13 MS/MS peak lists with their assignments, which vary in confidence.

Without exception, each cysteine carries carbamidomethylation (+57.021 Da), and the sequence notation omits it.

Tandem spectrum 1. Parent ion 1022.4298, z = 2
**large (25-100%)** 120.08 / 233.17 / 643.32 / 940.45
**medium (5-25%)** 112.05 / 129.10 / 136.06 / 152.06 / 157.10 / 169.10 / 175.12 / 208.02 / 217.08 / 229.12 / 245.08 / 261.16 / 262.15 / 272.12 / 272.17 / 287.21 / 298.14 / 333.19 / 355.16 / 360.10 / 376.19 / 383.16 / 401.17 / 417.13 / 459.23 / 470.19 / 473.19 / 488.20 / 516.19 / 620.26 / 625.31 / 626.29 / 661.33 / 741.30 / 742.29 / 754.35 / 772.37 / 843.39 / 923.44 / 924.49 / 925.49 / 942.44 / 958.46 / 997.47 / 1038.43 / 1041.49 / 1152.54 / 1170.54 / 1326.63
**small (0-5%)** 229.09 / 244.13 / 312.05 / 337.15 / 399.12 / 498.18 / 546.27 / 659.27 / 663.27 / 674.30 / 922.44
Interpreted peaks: 120.08 [immonium F] | 129.10 [internal GV-CO] | 157.10 [internal GV] | 169.10 [internal PA] | 175.12 [y1] | 217.08 [internal DE-CO] | 229.12 [internal ID] | 233.17 [a2] | 245.08 [internal DE] | 261.16 [b2] | 262.15 [y2] | 272.12 [internal DGV] | 298.14 [internal PAE] | 333.19 [y3] | 360.10 [internal DED] | 376.19 [b3] | 401.17 [internal EDGV] | 417.13 [internal DEDG] | 459.23 [y5-H3PO4] | 473.19 [internal IDED] | 546.27 [y6-H3PO4] | 620.26 [b5] | 643.32 [y7-H3PO4] | 659.27 [b6-H2O] | 741.30 [y7] | 742.29 [y7 iso1] | 772.37 [y8-H3PO4] | 843.39 [y9-H3PO4] | 940.45 [y10-H3PO4] | 1038.43 [y10] | 1041.49 [y11-H3PO4] | 1170.54 [y12-H3PO4] | 1326.63 [y14-H3PO4]
Peptide: FIDEDGVETPAEPSGS[+79.9663]ASR [80%] or FIDEDGVETPAEPS[+79.9663]GSASR [15%]
The site of the modification is ambiguous.

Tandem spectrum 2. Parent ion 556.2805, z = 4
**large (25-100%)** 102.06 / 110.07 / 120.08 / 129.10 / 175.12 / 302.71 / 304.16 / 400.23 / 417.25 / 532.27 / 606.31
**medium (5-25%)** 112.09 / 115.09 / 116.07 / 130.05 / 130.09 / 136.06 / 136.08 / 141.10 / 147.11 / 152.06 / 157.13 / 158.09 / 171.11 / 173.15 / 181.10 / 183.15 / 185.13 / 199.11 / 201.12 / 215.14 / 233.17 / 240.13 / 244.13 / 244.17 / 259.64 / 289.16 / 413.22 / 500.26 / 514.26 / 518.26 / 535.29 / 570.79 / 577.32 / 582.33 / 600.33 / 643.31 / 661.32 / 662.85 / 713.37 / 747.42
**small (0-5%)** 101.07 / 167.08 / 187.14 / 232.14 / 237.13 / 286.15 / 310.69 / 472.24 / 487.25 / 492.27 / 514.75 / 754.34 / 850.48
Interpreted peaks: -
Peptide: none found

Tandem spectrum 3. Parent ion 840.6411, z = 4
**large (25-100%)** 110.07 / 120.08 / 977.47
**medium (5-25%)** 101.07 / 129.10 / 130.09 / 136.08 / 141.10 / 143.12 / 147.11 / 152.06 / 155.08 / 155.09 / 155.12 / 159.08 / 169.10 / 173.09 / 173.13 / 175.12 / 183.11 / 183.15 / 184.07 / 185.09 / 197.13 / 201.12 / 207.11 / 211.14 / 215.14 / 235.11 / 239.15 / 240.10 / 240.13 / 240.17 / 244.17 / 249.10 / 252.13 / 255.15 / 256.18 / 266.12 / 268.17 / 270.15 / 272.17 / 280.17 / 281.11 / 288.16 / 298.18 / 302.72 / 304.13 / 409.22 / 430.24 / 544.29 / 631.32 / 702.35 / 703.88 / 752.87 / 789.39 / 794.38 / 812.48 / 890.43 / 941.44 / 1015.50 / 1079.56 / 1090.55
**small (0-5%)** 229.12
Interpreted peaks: -
Peptide: none found

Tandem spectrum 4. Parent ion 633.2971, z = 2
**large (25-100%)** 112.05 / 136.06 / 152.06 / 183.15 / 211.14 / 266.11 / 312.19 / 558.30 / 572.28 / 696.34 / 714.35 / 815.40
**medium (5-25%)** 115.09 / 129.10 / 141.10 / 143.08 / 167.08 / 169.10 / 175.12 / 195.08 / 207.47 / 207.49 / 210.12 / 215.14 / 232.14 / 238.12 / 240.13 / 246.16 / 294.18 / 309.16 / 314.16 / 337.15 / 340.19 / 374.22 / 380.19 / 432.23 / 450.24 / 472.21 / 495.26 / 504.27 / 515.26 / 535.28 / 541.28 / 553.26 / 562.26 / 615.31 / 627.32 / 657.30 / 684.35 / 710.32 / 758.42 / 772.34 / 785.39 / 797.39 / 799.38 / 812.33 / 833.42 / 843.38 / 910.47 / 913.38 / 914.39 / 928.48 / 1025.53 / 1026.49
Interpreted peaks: 115.09 [a2] | 143.08 [b2] | 175.12 [y1] | 240.13 [b3] | 246.16 [y2] | 294.18 [internal PLT-H2O] | 312.19 [internal PLT] | 314.16 [y7-H3PO4^2] | 374.22 [y4] | 553.26 [y11-H2O^2] | 558.30 [y6] | 562.26 [y11^2] | 627.32 [y7-H3PO4] | 714.35 [y8-H3PO4] | 812.33 [y8] | 815.40 [y9-H3PO4] | 913.38 [y9] | 914.39 [y9 iso1] | 928.48 [y10-H3PO4] | 1025.53 [y11-H3PO4]
Peptide: AAPLTSS[+79.9663]PSGAAR [98%]

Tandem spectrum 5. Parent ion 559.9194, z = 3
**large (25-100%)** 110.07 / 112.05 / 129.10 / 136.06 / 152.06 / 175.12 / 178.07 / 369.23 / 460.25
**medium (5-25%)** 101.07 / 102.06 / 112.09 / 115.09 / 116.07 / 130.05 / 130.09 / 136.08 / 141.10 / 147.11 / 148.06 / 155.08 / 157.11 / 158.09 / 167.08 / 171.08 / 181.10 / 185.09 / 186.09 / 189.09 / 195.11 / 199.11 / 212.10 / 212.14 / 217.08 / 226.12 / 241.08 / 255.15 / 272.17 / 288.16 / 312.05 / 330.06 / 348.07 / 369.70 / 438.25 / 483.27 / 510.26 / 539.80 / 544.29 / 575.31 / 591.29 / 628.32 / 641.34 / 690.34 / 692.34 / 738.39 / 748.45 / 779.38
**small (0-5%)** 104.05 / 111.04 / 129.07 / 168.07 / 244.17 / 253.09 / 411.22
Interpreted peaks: -
Peptide: unknown

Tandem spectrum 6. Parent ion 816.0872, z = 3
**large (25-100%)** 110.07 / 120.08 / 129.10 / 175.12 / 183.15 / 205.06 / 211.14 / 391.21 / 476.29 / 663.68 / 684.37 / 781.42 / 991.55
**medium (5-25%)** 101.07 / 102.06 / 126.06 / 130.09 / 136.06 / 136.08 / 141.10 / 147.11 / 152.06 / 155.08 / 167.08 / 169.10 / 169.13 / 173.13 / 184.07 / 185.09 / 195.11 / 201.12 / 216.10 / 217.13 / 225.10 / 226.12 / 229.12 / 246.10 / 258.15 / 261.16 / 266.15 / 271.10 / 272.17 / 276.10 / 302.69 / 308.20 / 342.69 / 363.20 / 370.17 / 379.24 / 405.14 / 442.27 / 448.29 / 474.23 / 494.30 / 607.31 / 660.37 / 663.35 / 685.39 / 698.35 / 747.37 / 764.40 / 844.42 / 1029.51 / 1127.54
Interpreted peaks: -
Peptide: no confident match

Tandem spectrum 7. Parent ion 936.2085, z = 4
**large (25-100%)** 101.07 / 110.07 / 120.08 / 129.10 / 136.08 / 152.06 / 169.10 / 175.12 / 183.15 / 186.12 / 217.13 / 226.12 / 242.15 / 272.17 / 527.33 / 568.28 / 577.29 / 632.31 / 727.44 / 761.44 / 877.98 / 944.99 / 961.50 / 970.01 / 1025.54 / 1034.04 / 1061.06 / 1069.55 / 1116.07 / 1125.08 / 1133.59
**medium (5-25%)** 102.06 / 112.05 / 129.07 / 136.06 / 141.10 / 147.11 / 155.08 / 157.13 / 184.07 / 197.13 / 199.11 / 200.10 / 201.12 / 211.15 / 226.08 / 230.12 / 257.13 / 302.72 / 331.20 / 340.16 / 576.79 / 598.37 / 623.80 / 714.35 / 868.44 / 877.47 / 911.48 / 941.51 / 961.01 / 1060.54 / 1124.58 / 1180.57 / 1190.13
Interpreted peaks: -
Peptide: no reliable match

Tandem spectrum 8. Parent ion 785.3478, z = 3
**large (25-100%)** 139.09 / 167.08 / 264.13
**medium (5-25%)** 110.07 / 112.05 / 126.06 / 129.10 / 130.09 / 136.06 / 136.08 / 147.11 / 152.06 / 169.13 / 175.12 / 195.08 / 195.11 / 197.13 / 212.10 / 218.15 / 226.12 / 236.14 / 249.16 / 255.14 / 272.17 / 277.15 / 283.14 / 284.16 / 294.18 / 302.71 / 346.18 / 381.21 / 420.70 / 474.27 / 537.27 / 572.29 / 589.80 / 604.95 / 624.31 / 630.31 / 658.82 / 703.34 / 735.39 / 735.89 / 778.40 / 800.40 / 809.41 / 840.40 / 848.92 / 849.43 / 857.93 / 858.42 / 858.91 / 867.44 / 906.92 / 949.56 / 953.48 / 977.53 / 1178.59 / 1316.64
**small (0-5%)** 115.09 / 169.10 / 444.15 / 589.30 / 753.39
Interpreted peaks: -
Peptide: no reliable match

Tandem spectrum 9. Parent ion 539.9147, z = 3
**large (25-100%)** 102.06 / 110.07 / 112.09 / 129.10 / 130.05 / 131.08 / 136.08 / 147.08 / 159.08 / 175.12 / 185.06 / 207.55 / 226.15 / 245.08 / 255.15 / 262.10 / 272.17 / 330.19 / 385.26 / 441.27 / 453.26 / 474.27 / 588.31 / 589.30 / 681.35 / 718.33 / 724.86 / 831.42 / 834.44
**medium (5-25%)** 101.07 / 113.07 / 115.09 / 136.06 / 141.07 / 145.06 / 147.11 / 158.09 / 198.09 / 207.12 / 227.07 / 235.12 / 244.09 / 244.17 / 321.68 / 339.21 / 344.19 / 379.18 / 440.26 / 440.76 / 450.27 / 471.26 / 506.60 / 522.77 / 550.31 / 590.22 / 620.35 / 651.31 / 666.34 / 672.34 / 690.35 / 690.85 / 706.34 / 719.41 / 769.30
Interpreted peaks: -
Peptide: no confident match

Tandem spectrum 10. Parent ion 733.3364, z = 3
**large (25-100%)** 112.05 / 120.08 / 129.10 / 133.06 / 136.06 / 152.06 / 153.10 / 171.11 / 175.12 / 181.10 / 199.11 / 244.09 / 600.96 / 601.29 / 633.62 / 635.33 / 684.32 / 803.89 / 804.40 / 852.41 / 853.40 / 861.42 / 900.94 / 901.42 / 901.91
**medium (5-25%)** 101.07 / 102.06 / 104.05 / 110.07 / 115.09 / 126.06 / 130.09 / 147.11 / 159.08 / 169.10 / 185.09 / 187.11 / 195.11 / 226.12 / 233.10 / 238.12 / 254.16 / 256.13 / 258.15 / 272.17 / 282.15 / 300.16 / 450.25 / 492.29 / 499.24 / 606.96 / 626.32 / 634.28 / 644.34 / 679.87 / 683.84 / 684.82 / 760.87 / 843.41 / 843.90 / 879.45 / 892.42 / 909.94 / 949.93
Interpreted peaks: -
Peptide: none found

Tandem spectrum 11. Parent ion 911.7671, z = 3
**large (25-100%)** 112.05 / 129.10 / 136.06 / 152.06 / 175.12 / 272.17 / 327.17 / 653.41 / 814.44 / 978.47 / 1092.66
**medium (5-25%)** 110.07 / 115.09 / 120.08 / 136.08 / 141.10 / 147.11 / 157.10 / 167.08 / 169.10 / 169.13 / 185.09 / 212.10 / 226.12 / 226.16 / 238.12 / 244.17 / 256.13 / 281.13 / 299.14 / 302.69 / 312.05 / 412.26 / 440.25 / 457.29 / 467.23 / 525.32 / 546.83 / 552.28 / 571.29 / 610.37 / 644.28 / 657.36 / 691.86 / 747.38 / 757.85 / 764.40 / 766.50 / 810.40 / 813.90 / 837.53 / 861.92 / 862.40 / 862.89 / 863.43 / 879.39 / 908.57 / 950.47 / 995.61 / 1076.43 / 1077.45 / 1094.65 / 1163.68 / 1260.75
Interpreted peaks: -
Peptide: unassigned

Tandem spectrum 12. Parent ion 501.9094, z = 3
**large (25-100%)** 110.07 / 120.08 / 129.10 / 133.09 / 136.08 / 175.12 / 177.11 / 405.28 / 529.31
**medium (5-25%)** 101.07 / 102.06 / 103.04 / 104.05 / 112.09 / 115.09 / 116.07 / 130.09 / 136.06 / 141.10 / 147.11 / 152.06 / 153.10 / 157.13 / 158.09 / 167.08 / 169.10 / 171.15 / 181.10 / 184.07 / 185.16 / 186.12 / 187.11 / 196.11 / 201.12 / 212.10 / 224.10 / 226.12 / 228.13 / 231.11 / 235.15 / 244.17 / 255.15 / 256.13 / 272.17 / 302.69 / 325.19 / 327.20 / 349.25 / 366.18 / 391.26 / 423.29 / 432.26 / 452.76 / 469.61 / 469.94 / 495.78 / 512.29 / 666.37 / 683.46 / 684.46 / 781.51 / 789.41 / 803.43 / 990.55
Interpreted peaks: -
Peptide: no reliable match

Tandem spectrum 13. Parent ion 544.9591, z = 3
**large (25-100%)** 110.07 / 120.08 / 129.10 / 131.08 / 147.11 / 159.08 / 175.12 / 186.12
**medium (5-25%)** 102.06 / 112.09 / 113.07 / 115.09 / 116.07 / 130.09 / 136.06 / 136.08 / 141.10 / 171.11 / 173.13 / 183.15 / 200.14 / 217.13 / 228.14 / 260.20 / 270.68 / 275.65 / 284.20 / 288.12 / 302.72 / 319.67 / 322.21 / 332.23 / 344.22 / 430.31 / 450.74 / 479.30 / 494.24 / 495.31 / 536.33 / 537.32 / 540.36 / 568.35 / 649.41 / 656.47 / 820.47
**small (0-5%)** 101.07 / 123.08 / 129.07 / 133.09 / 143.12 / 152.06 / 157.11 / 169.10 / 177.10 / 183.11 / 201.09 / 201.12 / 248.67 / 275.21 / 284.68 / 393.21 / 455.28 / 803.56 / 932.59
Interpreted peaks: 112.09 [immonium R-NH3] | 120.08 [immonium F] | 129.10 [y1-H2O] | 130.09 [y1-NH3] | 147.11 [y1] | 228.14 [b4-H3PO4^2] | 275.21 [y2] | 284.68 [b5-H3PO4^2] | 332.23 [y3] | 455.28 [b4-H3PO4] | 479.30 [y4] | 536.33 [y5] | 537.32 [y5 iso1] | 568.35 [b5-H3PO4] | 649.41 [y6] | 820.47 [y8]
Peptide: KRTS[+79.9663]IFGNLGFGKK [75%] or KRT[+79.9663]SIFGNLGFGKK [25%]
The site of the modification is ambiguous.

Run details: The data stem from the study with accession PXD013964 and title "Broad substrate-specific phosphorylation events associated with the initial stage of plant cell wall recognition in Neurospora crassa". The sample comes from Neurospora crassa. Acquisition instrument: Q Exactive.